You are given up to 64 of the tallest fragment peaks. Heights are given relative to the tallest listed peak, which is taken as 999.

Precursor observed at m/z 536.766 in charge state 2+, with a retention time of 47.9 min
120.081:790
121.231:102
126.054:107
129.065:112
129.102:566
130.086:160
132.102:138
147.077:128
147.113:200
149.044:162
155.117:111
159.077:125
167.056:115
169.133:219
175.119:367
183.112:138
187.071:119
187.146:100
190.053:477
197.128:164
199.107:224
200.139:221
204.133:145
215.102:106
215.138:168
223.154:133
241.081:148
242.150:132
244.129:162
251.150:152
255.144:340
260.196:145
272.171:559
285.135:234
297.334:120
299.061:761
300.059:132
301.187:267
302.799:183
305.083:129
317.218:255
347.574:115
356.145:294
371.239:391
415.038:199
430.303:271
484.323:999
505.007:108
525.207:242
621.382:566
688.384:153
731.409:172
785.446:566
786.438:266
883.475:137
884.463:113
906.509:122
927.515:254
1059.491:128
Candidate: [Acetyl]-M[Oxidation]DFHLVPR - 0.99
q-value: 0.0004
Neutral mass: 1071.517 Da
Residues whose order the peaks leave open: none
Fragment annotation: [(120.08, "F immonium"), (175.12, "y1"), (190.05, "b1"), (241.08, "b2-CH4SO"), (255.14, "y2-NH3"), (272.17, "y2"), (305.08, "b2"), (371.24, "y3"), (484.32, "y4"), (525.21, "b4-CH4SO"), (621.38, "y5"), (883.48, "y7")]

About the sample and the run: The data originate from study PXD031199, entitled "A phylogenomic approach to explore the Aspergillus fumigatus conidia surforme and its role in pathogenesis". Conditions of this sample: material: conidial surface peptides (trypsin shaving); medium: potato dextrose agar. The proteins were cleaved with trypsin. The spectra were recorded on Q Exactive HF.